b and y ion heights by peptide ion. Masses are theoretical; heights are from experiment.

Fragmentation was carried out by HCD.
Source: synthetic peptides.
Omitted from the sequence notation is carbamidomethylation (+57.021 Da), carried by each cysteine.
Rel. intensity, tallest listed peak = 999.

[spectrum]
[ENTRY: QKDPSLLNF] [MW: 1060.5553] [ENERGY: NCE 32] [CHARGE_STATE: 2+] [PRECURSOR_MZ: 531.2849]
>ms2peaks
166.086 / 999 <y1>
257.161 / 100 <b2>
280.129 / 789 <y2>
556.273 / 170 <b5>
669.357 / 320 <b6>
782.441 / 280 <b7>
896.484 / 180 <b8>

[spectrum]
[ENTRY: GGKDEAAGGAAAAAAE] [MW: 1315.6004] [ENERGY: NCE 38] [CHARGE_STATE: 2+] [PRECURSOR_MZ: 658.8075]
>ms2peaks
115.050 / 10 <b2>
148.060 / 999 <y1>
219.098 / 939 <y2>
243.145 / 70 <b3>
290.135 / 90 <y3>
358.172 / 140 <b4>
361.172 / 30 <y4>
372.170 / 110 <b9^2>
407.688 / 509 <b10^2>
432.209 / 20 <y5>
443.207 / 649 <b11^2>
478.725 / 280 <b12^2>
487.215 / 140 <b5>
514.244 / 50 <b13^2>
558.252 / 280 <b6>
629.289 / 350 <b7>
630.297 / 60 <y15^2>
686.310 / 90 <b8>
743.332 / 200 <b9>
814.369 / 480 <b10>
885.406 / 509 <b11>
956.443 / 310 <b12>
1027.480 / 170 <b13>
1098.517 / 60 <b14>

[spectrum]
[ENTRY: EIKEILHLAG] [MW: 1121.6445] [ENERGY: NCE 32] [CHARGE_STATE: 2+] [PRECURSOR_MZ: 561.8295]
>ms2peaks
147.076 / 265 <y2>
243.134 / 204 <b2>
260.160 / 224 <y3>
397.219 / 449 <y4>
432.253 / 999 <b7^2>
440.766 / 408 <y8^2>
488.795 / 224 <b8^2>
497.308 / 285 <y9^2>
500.271 / 184 <b4>
510.303 / 285 <y5>
524.313 / 122 <b9^2>
613.356 / 163 <b5>
623.388 / 184 <y6>
726.440 / 306 <b6>
752.430 / 408 <y7>
863.499 / 428 <b7>
880.525 / 571 <y8>

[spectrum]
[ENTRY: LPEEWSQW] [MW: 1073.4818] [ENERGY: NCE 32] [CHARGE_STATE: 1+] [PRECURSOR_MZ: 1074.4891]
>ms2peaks
205.097 / 70 <y1>
211.144 / 280 <b2>
333.156 / 170 <y2>
340.187 / 360 <b3>
420.188 / 110 <y3>
469.229 / 999 <b4>
606.267 / 90 <y4>
655.309 / 539 <b5>
742.341 / 340 <b6>
870.399 / 230 <b7>
961.405 / 230 <y7>

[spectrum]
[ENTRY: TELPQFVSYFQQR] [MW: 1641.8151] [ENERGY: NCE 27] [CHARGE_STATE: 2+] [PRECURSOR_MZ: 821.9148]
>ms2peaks
175.119 / 20 <y1>
231.098 / 380 <b2>
303.178 / 30 <y2>
344.182 / 70 <b3>
431.236 / 50 <y3>
569.293 / 10 <b5>
578.305 / 80 <y4>
601.801 / 20 <y9^2>
650.328 / 999 <y10^2>
706.870 / 220 <y11^2>
716.361 / 30 <b6>
741.368 / 90 <y5>
815.430 / 30 <b7>
828.400 / 380 <y6>
927.468 / 220 <y7>
1074.537 / 290 <y8>
1202.595 / 70 <y9>
1299.648 / 380 <y10>
1412.732 / 30 <y11>

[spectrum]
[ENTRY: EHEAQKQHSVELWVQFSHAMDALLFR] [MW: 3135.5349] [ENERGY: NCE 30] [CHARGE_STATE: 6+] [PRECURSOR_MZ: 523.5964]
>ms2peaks
175.119 / 170 <y1>
218.139 / 70 <y3^2>
267.109 / 120 <b2>
322.187 / 609 <y2>
396.151 / 70 <b3>
435.271 / 999 <y3>
494.733 / 30 <b8^2>
534.927 / 30 <b13^3>
537.282 / 10 <y9^2>
548.355 / 100 <y4>
580.798 / 20 <y10^2>
587.784 / 50 <b10^2>
595.247 / 20 <b5>
619.393 / 20 <y5>
652.305 / 150 <b11^2>
654.332 / 80 <y11^2>
708.847 / 350 <b12^2>
718.361 / 40 <y12^2>
723.342 / 40 <b6>
734.356 / 50 <b18^3>
758.035 / 40 <b19^3>
801.887 / 210 <b13^2>
840.057 / 220 <b21^3>
851.421 / 70 <b14^2>
865.460 / 40 <y7>
936.497 / 40 <y8>
1032.500 / 10 <b17^2>

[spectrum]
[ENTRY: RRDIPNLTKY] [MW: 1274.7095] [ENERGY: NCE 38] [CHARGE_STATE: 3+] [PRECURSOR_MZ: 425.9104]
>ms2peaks
157.108 / 30 <b2^2>
182.081 / 579 <y1>
214.622 / 340 <b3^2>
271.164 / 100 <b4^2>
310.176 / 310 <y2>
313.210 / 50 <b2>
319.690 / 80 <b5^2>
368.205 / 180 <y6^2>
376.712 / 999 <b6^2>
428.236 / 110 <b3>
433.254 / 200 <b7^2>
483.778 / 80 <b8^2>
541.320 / 40 <b4>
547.825 / 130 <b9^2>
638.351 / 120 <y5>
735.404 / 250 <y6>
752.416 / 130 <b6>
848.488 / 40 <y7>
865.500 / 20 <b7>
966.548 / 10 <b8>

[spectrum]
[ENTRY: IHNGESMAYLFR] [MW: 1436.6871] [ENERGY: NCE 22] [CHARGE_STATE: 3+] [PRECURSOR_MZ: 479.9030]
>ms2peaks
175.119 / 40 <y1>
218.139 / 30 <y3^2>
251.150 / 50 <b2>
276.132 / 20 <b5^2>
299.671 / 260 <y4^2>
319.648 / 50 <b6^2>
322.187 / 330 <y2>
335.190 / 110 <y5^2>
365.193 / 20 <b3>
385.169 / 110 <b7^2>
400.710 / 50 <y6^2>
420.687 / 140 <b8^2>
435.271 / 629 <y3>
502.219 / 40 <b9^2>
551.257 / 120 <b5>
558.761 / 10 <b10^2>
598.335 / 999 <y4>
638.289 / 410 <b6>
669.372 / 799 <y5>
769.330 / 330 <b7>
800.412 / 50 <y6>
840.367 / 310 <b8>
887.444 / 20 <y7>
1003.430 / 70 <b9>

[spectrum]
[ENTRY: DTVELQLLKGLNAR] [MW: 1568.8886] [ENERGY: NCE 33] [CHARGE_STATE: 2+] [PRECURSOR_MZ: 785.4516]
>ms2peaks
175.119 / 120 <y1>
217.082 / 280 <b2>
246.156 / 40 <y2>
316.150 / 280 <b3>
360.199 / 120 <y3>
442.787 / 40 <y8^2>
445.193 / 679 <b4>
473.283 / 100 <y4>
506.817 / 120 <y9^2>
530.305 / 999 <y5>
558.277 / 280 <b5>
563.359 / 340 <y10^2>
627.880 / 280 <y11^2>
658.399 / 839 <y6>
677.414 / 220 <y12^2>
686.336 / 160 <b6>
727.938 / 120 <y13^2>
771.484 / 879 <y7>
799.420 / 180 <b7>
884.568 / 859 <y8>
912.504 / 40 <b8>
1012.626 / 839 <y9>
1097.620 / 20 <b10>
1125.710 / 440 <y10>
1254.753 / 320 <y11>
1353.821 / 40 <y12>